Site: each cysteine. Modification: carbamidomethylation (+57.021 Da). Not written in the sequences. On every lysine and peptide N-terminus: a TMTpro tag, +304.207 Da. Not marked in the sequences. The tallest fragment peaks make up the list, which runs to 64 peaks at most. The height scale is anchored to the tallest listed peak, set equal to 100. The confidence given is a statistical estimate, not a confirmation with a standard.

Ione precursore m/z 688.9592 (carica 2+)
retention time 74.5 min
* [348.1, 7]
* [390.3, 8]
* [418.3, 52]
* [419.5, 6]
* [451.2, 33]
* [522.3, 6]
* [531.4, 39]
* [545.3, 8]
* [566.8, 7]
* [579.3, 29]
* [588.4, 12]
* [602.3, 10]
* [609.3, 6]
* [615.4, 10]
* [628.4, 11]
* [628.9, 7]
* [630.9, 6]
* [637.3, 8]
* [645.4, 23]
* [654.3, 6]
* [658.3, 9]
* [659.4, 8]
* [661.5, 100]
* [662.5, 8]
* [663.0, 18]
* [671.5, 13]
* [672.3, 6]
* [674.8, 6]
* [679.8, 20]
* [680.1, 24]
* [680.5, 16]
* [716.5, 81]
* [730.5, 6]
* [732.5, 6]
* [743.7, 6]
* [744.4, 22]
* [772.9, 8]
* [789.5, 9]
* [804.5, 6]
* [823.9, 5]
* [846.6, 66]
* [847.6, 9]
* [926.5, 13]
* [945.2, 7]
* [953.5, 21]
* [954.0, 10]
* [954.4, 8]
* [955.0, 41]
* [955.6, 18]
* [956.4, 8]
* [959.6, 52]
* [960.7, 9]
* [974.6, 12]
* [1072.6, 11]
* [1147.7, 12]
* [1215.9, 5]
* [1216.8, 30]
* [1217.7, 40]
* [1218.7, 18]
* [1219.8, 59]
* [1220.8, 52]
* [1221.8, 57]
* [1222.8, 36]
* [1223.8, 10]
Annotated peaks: a1 (390.3), b1 (418.3), y1 (451.2), b2 (531.4), b3 (588.4), b4 (645.4), y3 (661.5), y3 isotope (662.5), parent-H2O++ (680.1), b5 (716.5), y4 (732.5), y5 (789.5), y6 (846.6), y6 isotope (847.6), b7 (926.5), y7 (959.6), y7 isotope (960.7)
Best candidate: LLGGAPLK
Conf.: very high
Chemical formula: C52[13C]14H115N11[15N]4O15
Precursor error: -0.7 ppm
Share of listed intensity explained: 43%
Cleavages seen: 6 of 7
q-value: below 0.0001
Source protein: Asp-tRNAAsn/Glu-tRNAGln amidotransferase A subunit-related amidase (KY5_7472c, A0A291QKZ0)
Residues: 346-353
Protein's organism: Streptomyces formicae
Order not fixed by the main ion series: P6-L7

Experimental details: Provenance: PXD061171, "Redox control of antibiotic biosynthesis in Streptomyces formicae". Sampled organism(s): Streptomyces formicae. Conditions of this sample: material: whole-cell biomass; medium: SFM agar; time: 5 days growth. Digestion of the proteins employed trypsin. Spectra were recorded on Orbitrap Eclipse using CID fragmentation. Low-resolution MS/MS; allow 0.5 m/z on fragment masses.